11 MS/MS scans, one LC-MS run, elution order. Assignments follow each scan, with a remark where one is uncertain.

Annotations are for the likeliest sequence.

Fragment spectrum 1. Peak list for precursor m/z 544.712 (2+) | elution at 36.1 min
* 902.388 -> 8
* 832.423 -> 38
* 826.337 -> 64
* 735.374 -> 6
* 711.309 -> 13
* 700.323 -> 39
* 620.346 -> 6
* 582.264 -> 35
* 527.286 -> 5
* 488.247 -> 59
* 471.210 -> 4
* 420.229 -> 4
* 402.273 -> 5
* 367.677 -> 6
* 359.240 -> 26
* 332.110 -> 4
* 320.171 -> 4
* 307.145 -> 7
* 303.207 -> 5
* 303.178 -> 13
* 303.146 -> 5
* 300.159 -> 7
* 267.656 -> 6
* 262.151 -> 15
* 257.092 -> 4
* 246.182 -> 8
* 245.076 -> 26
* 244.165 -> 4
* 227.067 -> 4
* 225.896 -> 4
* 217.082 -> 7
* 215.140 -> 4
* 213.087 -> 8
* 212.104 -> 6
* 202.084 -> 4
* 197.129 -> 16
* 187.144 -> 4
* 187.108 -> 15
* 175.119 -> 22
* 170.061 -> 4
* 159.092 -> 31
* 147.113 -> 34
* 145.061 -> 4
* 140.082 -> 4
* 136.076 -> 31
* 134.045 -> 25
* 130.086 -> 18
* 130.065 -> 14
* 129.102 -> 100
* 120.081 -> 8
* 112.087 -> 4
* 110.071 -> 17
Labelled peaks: 134.045: y1 +D | 320.171: b2 +RY | 582.264: b4 +FD | 711.309: b5 +E | 826.337: b6 +D | 245.076: y2-H2O | 303.146: b2-NH3 | 112.087: Imm-R-NH3 | 120.081: Imm-F | 136.076: Imm-Y
Ranking:
#1 RYFDEDED [98%]
Cleavages seen: 5 of 7
Species: Solanum lycopersicum

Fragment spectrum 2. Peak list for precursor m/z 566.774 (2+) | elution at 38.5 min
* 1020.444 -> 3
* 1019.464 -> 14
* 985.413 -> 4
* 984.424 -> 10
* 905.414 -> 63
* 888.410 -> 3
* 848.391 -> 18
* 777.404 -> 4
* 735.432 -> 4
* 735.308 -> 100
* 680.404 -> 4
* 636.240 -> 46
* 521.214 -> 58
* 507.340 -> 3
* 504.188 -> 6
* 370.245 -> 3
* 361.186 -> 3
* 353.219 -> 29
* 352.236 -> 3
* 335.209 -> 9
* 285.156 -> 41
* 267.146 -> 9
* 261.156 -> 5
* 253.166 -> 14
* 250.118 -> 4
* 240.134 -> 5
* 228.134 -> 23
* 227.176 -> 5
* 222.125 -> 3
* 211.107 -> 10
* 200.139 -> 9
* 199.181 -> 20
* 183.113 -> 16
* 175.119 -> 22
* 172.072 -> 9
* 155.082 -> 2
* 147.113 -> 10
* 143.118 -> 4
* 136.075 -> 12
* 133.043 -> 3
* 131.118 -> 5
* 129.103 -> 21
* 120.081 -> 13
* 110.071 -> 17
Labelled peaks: 175.119: y1 +R | 361.186: y3 +GE | 521.214: y4 +C[Carbamidomethyl] | 636.240: y5 +D | 735.308: y6 +V | 848.391: y7 +I | 905.414: y8 +G | 1019.464: y9 +N | 228.134: b2 +LN | 285.156: b3 +G | 504.188: y4-NH3 | 211.107: b2-NH3 | 267.146: b3-H2O | 200.139: a2 | 172.072: internal NG | 133.043: Imm-C(cam)
Ranking:
#1 LNGIVDC[Carbamidomethyl]GER [99%]
Cleavages seen: 8 of 9
Species: Solanum lycopersicum

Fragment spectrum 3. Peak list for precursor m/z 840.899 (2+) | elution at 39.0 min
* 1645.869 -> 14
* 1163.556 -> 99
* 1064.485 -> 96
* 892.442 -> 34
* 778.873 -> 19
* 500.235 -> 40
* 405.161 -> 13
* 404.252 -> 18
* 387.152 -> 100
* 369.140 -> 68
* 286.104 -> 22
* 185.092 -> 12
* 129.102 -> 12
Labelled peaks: 404.252: y4 | 892.442: y9 | 1064.485: y11 +GD | 1163.556: y12 +V | 405.161: b4 | 129.102: y1-H2O | 286.104: b3-H2O | 387.152: b4-H2O | 500.235: b5-H2O
Ranking:
#1 DSTTIVGDGSTQDAVSK [90%]
Cleavages seen: 5 of 16
Species: Solanum lycopersicum

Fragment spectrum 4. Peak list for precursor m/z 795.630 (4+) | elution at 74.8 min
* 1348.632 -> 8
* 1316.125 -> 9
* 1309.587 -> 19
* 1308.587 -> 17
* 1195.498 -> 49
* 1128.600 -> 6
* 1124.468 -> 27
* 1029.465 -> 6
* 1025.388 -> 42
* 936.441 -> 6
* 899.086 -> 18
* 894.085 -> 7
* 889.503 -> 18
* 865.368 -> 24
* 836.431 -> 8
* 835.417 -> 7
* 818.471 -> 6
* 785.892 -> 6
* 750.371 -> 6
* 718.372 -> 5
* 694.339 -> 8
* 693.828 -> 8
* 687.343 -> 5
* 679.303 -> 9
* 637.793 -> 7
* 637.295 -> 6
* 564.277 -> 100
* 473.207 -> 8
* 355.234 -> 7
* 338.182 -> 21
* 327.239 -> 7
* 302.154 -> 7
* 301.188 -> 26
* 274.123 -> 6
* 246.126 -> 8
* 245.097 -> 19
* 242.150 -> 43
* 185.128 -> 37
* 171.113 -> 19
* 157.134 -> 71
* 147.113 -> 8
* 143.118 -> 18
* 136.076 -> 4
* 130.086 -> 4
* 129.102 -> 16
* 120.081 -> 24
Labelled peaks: 338.182: y2 +YR | 564.277: y4 +PE | 679.303: y5 +D | 865.368: y7 +AD | 1124.468: y9 +VC[Carbamidomethyl] | 1195.498: y10 +A | 1308.587: y11 +I | 185.128: b2 +AI | 242.150: b3 +G | 355.234: b4 +L | 1348.632: b25-NH3++ | 157.134: a2 | 327.239: a4 | 143.118: internal IG-CO | 171.113: internal IG | 245.097: internal PM[Oxidation] | 302.154: internal GLM | 473.207: internal PM[Oxidation]ID | 136.076: Imm-Y | 1309.587: y11 M+1
Ranking:
#1 AIGLMPM[Oxidation]IDQGEKDDKIIAVC[Carbamidomethyl]ADDPEYR [50%]
#2 AIGLM[Oxidation]PMIDQGEKDDKIIAVC[Carbamidomethyl]ADDPEYR [40%]

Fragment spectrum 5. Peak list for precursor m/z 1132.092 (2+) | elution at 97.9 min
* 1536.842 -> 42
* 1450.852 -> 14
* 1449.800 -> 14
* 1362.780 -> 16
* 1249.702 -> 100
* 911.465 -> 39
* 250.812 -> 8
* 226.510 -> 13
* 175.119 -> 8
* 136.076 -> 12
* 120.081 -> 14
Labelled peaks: 175.119: y1 +R | 911.465: y7 | 1249.702: y10 +PLK | 1362.780: y11 +L | 1449.800: y12 +S | 1536.842: y13 +S | 120.081: Imm-F | 136.076: Imm-Y
Ranking:
#1 YSFESLSSLPLKPLYFTDR [90%]
Cleavages seen: 6 of 18

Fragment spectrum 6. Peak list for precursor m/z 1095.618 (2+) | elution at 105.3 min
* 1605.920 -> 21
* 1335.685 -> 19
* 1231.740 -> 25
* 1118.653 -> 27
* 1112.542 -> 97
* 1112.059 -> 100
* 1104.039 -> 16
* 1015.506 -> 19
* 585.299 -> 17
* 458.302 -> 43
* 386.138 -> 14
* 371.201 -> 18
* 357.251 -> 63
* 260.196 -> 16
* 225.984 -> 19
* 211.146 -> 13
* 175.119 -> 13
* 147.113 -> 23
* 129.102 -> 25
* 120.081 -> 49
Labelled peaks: 147.113: y1 +K | 260.196: y2 +L | 357.251: y3 +P | 458.302: y4 +T | 1118.653: y10 | 1231.740: y11 +L | 1605.920: y14 +FNL | 371.201: b3 +NKQ | 585.299: b5 +DV | 129.102: y1-H2O | 211.146: internal PL | 120.081: Imm-F
Ranking:
#1 NKQDVFNLLGVDYIITPLK [90%]
Cleavages seen: 8 of 18
Species: Solanum lycopersicum

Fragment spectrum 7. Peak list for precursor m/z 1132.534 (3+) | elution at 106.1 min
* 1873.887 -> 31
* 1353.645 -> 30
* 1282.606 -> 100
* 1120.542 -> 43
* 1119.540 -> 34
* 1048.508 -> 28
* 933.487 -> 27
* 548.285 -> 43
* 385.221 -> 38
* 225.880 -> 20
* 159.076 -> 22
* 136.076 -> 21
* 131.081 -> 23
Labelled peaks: 385.221: y3 +HTK | 548.285: y4 +Y | 933.487: y8 | 1048.508: y9 +D | 1119.540: y10 +A | 159.076: b2 +SA | 1282.606: b11 | 1353.645: b12 +A | 131.081: a2 | 136.076: Imm-Y | 1120.542: y10 M+1
Ranking:
#1 SATDFQVYQELAGLSGLDFAYADNTAVYHTK [90%]
Cleavages seen: 8 of 30
Species: Solanum lycopersicum

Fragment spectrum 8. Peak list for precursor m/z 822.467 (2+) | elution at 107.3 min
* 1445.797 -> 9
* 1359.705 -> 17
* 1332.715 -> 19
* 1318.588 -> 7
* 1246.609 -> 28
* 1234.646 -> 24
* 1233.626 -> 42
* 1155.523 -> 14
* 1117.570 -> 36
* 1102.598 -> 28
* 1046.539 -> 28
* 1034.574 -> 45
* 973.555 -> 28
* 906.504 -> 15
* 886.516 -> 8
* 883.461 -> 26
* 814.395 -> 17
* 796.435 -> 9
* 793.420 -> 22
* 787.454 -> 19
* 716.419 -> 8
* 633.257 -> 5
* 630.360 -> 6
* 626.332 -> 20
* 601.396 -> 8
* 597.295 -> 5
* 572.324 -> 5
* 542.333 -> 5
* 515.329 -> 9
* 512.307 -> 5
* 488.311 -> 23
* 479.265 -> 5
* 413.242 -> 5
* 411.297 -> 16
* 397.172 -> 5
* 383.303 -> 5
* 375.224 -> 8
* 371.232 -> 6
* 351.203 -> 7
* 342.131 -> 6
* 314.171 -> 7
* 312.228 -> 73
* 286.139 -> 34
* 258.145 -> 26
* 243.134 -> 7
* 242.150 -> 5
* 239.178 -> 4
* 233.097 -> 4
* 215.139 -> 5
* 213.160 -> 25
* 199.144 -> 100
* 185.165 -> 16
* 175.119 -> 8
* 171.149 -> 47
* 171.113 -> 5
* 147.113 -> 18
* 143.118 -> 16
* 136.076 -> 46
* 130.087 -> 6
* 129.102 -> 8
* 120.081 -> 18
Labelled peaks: 147.113: y1 +K | 375.224: y3 +VE | 488.311: y4 +L | 601.396: y5 +I | 716.419: y6 +D | 787.454: y7 +A | 886.516: y8 +V | 973.555: y9 +S | 1102.598: y10 +E | 1233.626: y11 +M | 1332.715: y12 +V | 1445.797: y13 +L | 199.144: b2 +VV | 312.228: b3 +L | 411.297: b4 +V | 542.333: b5 +M | 129.102: y1-H2O | 130.087: y1-NH3 | 258.145: y2-H2O | 171.149: a2 | 383.303: a4 | 143.118: internal VA-CO | 171.113: internal VA | 185.165: internal VL-CO | 213.160: internal VL | 286.139: internal VAD | 413.242: internal ADIL
Ranking:
#1 VVLVMESVADILVEK [99%]
Cleavages seen: 12 of 14
Species: Solanum lycopersicum

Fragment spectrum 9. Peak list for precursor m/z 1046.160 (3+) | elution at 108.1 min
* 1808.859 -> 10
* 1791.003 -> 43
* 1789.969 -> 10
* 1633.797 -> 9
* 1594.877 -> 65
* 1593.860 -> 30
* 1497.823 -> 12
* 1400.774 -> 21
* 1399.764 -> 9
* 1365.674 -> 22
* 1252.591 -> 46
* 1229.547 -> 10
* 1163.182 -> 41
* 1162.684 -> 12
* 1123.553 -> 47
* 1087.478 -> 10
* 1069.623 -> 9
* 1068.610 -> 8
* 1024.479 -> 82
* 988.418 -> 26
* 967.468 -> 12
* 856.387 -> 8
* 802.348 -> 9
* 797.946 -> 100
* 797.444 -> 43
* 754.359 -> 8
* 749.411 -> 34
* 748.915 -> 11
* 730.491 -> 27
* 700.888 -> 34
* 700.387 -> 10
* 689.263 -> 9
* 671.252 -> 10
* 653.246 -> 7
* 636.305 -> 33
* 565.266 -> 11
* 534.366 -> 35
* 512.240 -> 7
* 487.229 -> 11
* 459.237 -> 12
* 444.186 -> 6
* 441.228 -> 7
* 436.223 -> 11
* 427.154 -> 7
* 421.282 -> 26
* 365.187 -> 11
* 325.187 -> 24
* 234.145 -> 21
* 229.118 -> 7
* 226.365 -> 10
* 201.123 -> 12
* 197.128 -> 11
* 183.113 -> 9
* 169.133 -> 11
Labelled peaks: 234.145: y2 +SK | 365.187: y3 +M | 436.223: y4 +A | 565.266: y5 +E | 636.305: y6 +A | 967.468: y9 +SMI | 1024.479: y10 +G | 1123.553: y11 +V | 1252.591: y12 +E | 1365.674: y13 +L | 1808.859: y18 | 229.118: b2 +EV | 689.263: b6 | 802.348: b7 +L | 988.418: b9 +AD | 1087.478: b10 +V | 1229.547: b12 +AA | 671.252: b6-H2O | 201.123: a2
Ranking:
#1 EVEDSELADVAAVSAGNNLEVGSMIAEAMSK [99%]
Cleavages seen: 17 of 30
Species: Solanum lycopersicum

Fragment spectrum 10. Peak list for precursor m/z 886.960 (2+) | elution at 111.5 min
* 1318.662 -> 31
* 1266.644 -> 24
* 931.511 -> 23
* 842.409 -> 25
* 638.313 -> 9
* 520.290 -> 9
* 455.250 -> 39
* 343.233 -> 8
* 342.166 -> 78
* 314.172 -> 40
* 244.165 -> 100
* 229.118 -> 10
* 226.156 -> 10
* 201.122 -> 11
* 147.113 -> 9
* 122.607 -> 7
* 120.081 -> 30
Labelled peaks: 147.113: y1 +K | 244.165: y2 +P | 343.233: y3 +V | 931.511: y9 | 1318.662: y12 +SNW | 342.166: b3 +[Acetyl]-ADL | 455.250: b4 +L | 842.409: b7 +SNW | 226.156: y2-H2O | 638.313: b6-H2O | 314.172: a3 | 201.122: internal LS | 229.118: internal DL
Ranking:
#1 [Acetyl]-ADLLSNWSSTLEAVPK [90%]
Cleavages seen: 6 of 15
Species: Solanum lycopersicum

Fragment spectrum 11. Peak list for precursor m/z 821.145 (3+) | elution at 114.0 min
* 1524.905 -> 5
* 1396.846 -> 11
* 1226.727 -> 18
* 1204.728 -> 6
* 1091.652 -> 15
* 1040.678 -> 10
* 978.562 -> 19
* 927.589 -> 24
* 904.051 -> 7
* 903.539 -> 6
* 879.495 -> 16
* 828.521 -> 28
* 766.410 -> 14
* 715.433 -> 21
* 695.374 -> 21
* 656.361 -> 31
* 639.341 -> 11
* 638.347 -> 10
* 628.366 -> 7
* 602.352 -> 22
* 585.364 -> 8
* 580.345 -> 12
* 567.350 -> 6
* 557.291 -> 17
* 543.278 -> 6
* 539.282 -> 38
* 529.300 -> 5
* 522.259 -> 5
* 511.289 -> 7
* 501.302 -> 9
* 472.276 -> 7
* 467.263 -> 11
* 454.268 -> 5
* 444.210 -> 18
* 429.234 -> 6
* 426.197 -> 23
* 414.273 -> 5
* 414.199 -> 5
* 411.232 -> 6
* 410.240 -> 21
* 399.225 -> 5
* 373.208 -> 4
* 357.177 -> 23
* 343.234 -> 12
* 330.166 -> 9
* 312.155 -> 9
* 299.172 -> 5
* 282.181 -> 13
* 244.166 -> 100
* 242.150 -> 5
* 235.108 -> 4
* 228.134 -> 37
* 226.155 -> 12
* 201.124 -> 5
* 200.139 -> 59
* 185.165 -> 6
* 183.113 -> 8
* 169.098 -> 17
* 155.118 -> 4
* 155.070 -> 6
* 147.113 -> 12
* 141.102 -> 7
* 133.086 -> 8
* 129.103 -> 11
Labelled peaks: 147.113: y1 +K | 244.166: y2 +P | 343.234: y3 +V | 414.273: y4 +A | 501.302: y5 +S | 602.352: y6 +T | 715.433: y7 +L | 828.521: y8 +I | 927.589: y9 +V | 1040.678: y10 +L | 1226.727: y12 +DA | 1396.846: y14 +GI | 1524.905: y15 +Q | 903.539: y18++ +PAI | 228.134: b2 +NI | 357.177: b3 +E | 444.210: b4 +S | 557.291: b5 +L | 656.361: b6 +V | 129.103: y1-H2O | 226.155: y2-H2O | 242.150: y5-H2O++ | 426.197: b4-H2O | 539.282: b5-H2O | 638.347: b6-H2O | 639.341: b6-NH3 | 200.139: a2 | 529.300: a5 | 628.366: a6 | 141.102: internal PA-CO | 169.098: internal PA | 183.113: internal SL-H2O | 201.124: internal SL | 282.181: internal PAI | 299.172: internal IQG | 312.155: internal IES-H2O | 330.166: internal IES | 373.208: internal LTSA | 399.225: internal DALV | 410.240: internal PAIQ | 414.199: internal QGID | 429.234: internal ESLV | 467.263: internal PAIQG | 580.345: internal PAIQGI
Ranking:
#1 NIESLVPAIQGIDALVILTSAVPK [99%]
Cleavages seen: 18 of 23
Species: Solanum lycopersicum

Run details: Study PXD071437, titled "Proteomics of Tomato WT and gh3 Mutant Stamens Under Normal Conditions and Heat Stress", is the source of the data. Sampled organism(s): Solanum lycopersicum. Proteomes of tomato Micro-Tom wild type and gh3 mutant stamens are compared. Stamens from 10 mm buds were sampled under normal conditions and after 5 days of heat stress. The design tests genotype and heat effects. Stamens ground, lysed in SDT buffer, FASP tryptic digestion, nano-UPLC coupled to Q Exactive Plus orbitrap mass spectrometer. Peptides were generated by digestion with trypsin.